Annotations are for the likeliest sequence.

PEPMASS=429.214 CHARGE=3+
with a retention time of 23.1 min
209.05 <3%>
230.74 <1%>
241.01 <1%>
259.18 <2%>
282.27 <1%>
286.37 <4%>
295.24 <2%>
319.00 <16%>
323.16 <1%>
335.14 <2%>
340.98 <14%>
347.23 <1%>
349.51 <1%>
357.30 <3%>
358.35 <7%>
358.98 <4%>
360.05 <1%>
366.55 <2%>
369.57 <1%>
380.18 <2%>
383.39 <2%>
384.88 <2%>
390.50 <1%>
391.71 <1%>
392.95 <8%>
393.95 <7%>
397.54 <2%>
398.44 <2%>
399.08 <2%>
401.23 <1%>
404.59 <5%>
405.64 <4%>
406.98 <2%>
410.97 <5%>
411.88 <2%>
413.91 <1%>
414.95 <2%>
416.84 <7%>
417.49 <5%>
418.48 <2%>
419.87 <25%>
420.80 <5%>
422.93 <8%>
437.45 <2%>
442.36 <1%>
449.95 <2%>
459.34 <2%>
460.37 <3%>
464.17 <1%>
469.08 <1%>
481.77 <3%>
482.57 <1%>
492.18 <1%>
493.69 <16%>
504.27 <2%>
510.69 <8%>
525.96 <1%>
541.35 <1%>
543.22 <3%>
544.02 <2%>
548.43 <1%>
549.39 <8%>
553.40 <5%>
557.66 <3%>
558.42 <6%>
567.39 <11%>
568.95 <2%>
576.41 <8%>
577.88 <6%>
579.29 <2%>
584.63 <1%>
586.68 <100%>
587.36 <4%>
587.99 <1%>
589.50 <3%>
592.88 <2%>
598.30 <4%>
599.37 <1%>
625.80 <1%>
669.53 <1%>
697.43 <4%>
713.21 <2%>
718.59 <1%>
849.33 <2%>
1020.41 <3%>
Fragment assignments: {"b9+++": 340.98, "y4": 460.37, "y8++": 493.69, "b9++": 510.69, "y9-H2O++": 549.39, "b10++": 567.39, "y10++": 586.68, "y5": 589.50, "b6": 697.43, "b9": 1020.41}
Putative peptide: IGEHMEEHGIK(+6)
Chance of being right: 99%
Modifications: a heavy SILAC label on K11
Molecular formula: C48[13C]6H86N16O18S
Monoisotopic mass: 1284.6228 Da
Explained intensity: 42%
Cleavages seen: 6 of 10
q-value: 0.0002
Taxon: Mus musculus
Precursor neutral mass: 1284.620 Da
Residues whose order the peaks leave open: G2-E3, H4-E6, H8-G9

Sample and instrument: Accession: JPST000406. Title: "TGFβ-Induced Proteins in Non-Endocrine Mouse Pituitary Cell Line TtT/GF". Origin (species): Mus musculus. Recorded for this sample: strain: TtT/GF; material: cultured cells; silac mix: vehicle (light) and TGFβ (heavy); fraction: fraction 8. Protease for the digest: trypsin. Recorded on LTQ Orbitrap. MS2 resolution: low (0.5 m/z tolerance).